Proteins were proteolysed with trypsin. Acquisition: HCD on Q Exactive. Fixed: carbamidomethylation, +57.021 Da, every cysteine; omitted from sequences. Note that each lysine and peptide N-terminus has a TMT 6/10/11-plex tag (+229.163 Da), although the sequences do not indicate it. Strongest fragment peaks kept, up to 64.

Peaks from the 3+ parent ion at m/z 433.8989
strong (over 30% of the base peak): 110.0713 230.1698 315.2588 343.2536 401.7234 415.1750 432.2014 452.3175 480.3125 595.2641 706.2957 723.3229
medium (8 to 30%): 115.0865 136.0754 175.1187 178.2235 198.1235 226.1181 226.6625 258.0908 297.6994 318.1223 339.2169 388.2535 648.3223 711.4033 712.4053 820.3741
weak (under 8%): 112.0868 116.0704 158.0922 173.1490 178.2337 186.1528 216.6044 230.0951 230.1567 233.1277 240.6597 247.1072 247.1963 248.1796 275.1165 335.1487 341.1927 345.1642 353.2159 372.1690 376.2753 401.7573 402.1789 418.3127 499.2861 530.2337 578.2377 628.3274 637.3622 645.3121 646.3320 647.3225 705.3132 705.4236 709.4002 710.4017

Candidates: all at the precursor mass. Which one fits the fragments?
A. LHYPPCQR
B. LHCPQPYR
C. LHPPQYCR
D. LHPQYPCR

D; LHPQYPCR.

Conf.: 99%
Matched peaks: 110.0713 is imm(H) | 112.0868 is imm(R-NH3) | 136.0754 is imm(Y) | 158.0922 is y1-NH3 | 175.1187 is y1 | 198.1235 is PQ-CO internal | 216.6044 is y3++ | 226.1181 is PQ internal | 230.0951 is PC-CO internal | 230.1698 is cleaved tag | 240.6597 is b2++ | 258.0908 is PC internal | 315.2588 is a1 | 318.1223 is y2-NH3 | 335.1487 is y2 | 343.2536 is b1 | 353.2159 is b4++ | 402.1789 is y6-NH3++ | 415.1750 is y3-NH3 | 432.2014 is y3 | 452.3175 is a2 | 480.3125 is b2 | 578.2377 is y4-NH3 | 595.2641 is y4 | 705.4236 is b4 | 706.2957 is y5-NH3 | 723.3229 is y5 | 820.3741 is y6